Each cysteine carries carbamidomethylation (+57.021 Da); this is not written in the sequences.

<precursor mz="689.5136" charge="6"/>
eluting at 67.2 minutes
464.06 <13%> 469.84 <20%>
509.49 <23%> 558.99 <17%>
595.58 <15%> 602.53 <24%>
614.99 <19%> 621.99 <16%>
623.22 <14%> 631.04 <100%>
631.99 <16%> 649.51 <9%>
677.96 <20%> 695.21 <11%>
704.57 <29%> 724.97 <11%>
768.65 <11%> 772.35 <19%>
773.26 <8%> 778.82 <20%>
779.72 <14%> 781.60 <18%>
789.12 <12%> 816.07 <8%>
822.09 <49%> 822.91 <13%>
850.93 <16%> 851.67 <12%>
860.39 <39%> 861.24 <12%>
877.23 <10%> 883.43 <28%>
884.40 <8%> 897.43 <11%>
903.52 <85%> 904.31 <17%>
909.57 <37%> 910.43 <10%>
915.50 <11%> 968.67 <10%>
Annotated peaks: 509.49 (y8^2) | 602.53 (y10^2 +SV) | 631.04 (y11^2 +G) | 704.57 (y12^2 +F) | 860.39 (b8) | 909.57 (b24^3) | 861.24 (b8 13C)
ID: EFGGKPEDEQLHVLPLYKVSDVDEFGSVEAQEEKKR, 0.90
Molecular formula: C183H283N47O62; Precursor error: -1.4 ppm; Matched intensity: 32%; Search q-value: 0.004; Source protein: Methylcytosine dioxygenase TET2 (TET2, Q6N021); Residues: 1405-1440

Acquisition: Protein digestion was performed with trypsin. Spectra from LTQ Orbitrap Elite, fragmentation method CID. MS2 resolution: low (0.5 m/z tolerance).